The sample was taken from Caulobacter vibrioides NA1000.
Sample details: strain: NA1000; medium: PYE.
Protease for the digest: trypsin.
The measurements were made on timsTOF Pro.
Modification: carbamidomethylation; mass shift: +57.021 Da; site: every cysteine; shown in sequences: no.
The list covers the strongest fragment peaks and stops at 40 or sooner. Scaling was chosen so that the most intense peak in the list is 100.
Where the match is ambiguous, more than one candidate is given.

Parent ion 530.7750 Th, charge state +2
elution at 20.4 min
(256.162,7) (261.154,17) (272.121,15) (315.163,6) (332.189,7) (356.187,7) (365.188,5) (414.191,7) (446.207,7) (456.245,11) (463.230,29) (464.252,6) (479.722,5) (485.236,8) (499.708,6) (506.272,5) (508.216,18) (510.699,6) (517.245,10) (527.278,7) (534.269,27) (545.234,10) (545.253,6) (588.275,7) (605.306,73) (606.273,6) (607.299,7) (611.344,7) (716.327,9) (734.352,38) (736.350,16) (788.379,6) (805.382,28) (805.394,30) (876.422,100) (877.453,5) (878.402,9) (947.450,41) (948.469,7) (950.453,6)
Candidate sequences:
#1 LAAAQ[Deamidated]AAMANK [firm]
PTMs: deamidation on Q5; Molecular formula: C44H77N13O15S; Calculated mass: 1059.5383 Da; Intensity explained: 69%; Protein match: Pyruvate, phosphate dikinase (CCNA_01538, A0A0H3C7L8); Position in protein: 884-894; Measured neutral mass: 1059.535 Da; Order not shown by the fragments: N10-K11
Assigned peaks: 256.162 b3 | 261.154 y2 | 272.121 internal AAQ[Deamidated] | 315.163 y3-NH3 | 332.189 y3 | 446.207 y4-NH3 | 456.245 b5 | 463.230 y4 | 517.245 y5-NH3 | 527.278 b6 | 534.269 y5 | 588.275 y6-NH3 | 605.306 y6 | 734.352 y7 | 805.382 y8 | 876.422 y9 | 947.450 y10